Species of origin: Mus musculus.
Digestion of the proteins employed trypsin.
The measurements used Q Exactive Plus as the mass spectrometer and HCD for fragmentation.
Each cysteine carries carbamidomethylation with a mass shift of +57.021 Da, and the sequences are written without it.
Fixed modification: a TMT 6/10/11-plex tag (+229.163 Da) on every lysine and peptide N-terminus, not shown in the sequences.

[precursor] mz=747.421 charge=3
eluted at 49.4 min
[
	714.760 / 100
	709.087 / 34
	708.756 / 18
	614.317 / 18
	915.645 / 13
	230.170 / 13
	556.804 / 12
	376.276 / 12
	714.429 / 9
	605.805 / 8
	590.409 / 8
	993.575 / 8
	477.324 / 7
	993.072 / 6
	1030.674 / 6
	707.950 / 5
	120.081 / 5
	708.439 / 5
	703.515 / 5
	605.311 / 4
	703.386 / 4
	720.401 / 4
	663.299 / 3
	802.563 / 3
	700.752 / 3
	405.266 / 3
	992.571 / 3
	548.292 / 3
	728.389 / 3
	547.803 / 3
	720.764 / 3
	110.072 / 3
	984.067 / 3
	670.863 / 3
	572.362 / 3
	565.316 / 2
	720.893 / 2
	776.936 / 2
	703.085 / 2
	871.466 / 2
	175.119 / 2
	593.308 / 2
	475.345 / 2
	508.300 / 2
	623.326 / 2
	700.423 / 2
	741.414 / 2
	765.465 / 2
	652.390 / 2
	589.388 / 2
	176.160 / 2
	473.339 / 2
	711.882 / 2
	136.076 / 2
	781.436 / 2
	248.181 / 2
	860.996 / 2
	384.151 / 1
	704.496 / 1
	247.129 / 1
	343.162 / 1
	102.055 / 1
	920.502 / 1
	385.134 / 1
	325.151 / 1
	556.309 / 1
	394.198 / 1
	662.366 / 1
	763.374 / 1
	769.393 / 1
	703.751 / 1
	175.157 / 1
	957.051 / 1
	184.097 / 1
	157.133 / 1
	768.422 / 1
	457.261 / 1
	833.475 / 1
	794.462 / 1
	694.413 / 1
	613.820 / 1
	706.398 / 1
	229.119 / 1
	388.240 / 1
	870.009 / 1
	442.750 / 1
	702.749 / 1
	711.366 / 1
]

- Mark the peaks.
    376.276 y1
  477.324 y2
  590.409 y3
  802.563 y5
  915.645 y6
  1030.674 y7
  707.950 y10^2+
  765.465 y11^2+
  388.240 b2
  605.805 b8^2+
  663.299 b9^2+
  769.393 b11^2+
  457.261 b3-H3PO4
  728.389 b5-H3PO4
  442.750 b6-H3PO4^2+
  556.804 b8-H3PO4^2+
  614.317 b9-H3PO4^2+
  670.863 b10-H3PO4^2+
  720.401 b11-H3PO4^2+
  776.936 b12-H3PO4^2+
  833.475 b13-H3PO4^2+
  714.760 prec-H3PO4^3+
  741.414 prec-H2O^3+
  229.119 internal LD
  230.170 tag ion

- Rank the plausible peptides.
  SAS[+79.9663]RDRLDDIVILTK
P(correct): 85%
Competing matches: S[+79.9663]ASRDRLDDIVILTK (confidence 15%)
The doubt is over which residue is modified.

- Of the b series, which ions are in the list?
  b2, b8, b9 and b11.

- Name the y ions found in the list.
  y1, y2, y3, y5, y6, y7, y10 and y11.